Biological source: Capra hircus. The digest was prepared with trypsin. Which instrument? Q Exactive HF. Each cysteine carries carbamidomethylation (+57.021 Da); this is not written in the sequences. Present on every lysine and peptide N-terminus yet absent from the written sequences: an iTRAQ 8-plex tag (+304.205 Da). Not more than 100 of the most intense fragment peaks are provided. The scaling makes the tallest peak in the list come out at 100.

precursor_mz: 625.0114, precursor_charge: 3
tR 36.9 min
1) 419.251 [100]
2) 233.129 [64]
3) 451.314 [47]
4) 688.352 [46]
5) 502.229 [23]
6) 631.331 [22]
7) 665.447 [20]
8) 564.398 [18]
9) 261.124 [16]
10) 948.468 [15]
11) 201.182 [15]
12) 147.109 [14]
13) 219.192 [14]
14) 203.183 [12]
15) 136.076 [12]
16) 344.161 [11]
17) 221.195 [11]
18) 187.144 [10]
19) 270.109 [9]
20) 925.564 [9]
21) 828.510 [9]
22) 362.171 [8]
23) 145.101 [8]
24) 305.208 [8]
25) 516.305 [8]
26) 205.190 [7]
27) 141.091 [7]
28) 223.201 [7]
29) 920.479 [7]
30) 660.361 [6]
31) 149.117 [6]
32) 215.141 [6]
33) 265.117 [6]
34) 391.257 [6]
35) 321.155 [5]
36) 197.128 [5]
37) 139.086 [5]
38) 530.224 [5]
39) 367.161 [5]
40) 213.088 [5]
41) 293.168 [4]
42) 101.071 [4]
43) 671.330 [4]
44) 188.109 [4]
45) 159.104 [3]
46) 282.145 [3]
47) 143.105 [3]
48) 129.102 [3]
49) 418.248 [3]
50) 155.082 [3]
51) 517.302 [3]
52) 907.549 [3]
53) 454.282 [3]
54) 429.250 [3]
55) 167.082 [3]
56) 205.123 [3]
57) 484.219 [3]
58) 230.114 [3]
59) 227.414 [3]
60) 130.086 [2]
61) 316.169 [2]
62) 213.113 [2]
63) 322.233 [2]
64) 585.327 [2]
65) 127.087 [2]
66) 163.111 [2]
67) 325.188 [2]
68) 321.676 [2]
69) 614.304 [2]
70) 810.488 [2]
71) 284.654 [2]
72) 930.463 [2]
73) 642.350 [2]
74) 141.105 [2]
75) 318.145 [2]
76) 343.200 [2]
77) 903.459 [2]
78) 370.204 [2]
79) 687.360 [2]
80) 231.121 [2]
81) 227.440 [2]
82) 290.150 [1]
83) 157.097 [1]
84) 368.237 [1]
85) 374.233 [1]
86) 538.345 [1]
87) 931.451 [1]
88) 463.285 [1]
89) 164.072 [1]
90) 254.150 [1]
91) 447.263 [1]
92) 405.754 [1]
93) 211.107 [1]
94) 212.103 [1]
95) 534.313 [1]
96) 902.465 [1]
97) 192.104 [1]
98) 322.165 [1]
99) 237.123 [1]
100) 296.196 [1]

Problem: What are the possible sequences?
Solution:
1) NPN[+0.9840]GPYPYTLK (99%)

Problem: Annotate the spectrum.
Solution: internal-GP-CO at 127.087, immonium Y at 136.076, internal-GP at 155.082, internal-PN[+0.9840] at 213.088, internal-PY-CO at 233.129, internal-YT-CO at 237.123, internal-PY at 261.124, internal-YT at 265.117, internal-PN[+0.9840]G at 270.109, whole tag at 305.208, internal-GPY at 318.145, internal-PYT-H2O at 344.161, internal-PYT at 362.171, internal-PN[+0.9840]GP at 367.161, a1 at 391.257, y4-H2O²⁺ at 405.754, b1 at 419.251, y1 at 451.314, y5-H2O²⁺ at 454.282, y5²⁺ at 463.285, b2 at 516.305, internal-PN[+0.9840]GPY at 530.224, y2 at 564.398, b3-NH3 at 614.304, b3 at 631.331, a4 at 660.361, y3 at 665.447, b4-NH3 at 671.330, b4 at 688.352, y4-H2O at 810.488, y4 at 828.510, y5-H2O at 907.549, y5 at 925.564, b6-H2O at 930.463, b6-NH3 at 931.451, b6 at 948.468

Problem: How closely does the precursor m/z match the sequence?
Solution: Calculated m/z 625.0154 implies an error of -6.3 ppm.

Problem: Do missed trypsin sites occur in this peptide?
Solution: Missed sites: 0.